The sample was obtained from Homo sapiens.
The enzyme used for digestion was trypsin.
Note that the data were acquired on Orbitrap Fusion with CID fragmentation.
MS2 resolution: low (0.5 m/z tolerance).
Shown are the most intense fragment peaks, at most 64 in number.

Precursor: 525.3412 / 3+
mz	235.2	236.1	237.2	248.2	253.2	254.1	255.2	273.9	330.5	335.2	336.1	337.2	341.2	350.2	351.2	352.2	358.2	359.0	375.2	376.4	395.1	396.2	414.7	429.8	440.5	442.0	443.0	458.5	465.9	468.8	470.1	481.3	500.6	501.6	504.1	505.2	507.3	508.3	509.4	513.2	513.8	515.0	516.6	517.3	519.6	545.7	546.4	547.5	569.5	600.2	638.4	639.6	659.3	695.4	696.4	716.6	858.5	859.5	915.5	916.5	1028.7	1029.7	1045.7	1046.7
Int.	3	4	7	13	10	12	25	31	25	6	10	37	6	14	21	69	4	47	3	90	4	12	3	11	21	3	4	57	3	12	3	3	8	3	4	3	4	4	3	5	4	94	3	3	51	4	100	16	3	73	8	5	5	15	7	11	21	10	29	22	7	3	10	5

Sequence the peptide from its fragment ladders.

From precursor m/z 525.3412 and charge 3+, the neutral mass comes to 1573.002 Da.

y series from the C-terminal end, starting value H2O + H+ (19.018):
y1 376.4: +357.4 = K(+229.16)
y 546.4: +170.0 = maybe A + V, or G + L/I; order not shown
y 716.6: +170.2 = maybe A + V, or G + L/I; order not shown
Subtract the last y ion from the whole peptide (MH+): 857.4 = an unresolved gap

The b series is read from the N-terminus and starts from a proton (1.007):
b 638.4: +637.4 = an unresolved gap
b 695.4: +57.0 = G
b 858.5: +163.1 = Y
b 915.5: +57.0 = G
b 1028.7: +113.2 = L/I
Interval from the last b ion to the full peptide (MH+ less H2O): 527.3 = an unresolved gap

From these steps alone: {637.4}GYGL{170.0}K(tmt). Any L could be I.

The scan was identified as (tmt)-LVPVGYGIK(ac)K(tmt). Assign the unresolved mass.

637.4 Da is (tmt)-LVPV, whose residues add up to 637.437.
170.0 Da is K(ac), whose residues add up to 170.106.
Whole peptide: calculated 1573.001 Da, measured 1573.002.

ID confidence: 0.99
Peak identities:
y2++: 273.9
y3++: 330.5
y4++: 359.0
y1: 376.4
b6++: 429.8
y5++: 440.5
b7++: 458.5
y6++: 468.8
b8++: 515.0
precursor-H2O+++: 519.6
y2: 546.4
y2 isotope: 547.5
b9++: 600.2
b4: 638.4
b5: 695.4
b5 isotope: 696.4
y4: 716.6
b6: 858.5
b6 isotope: 859.5
b7: 915.5
b8: 1028.7
b8 isotope: 1029.7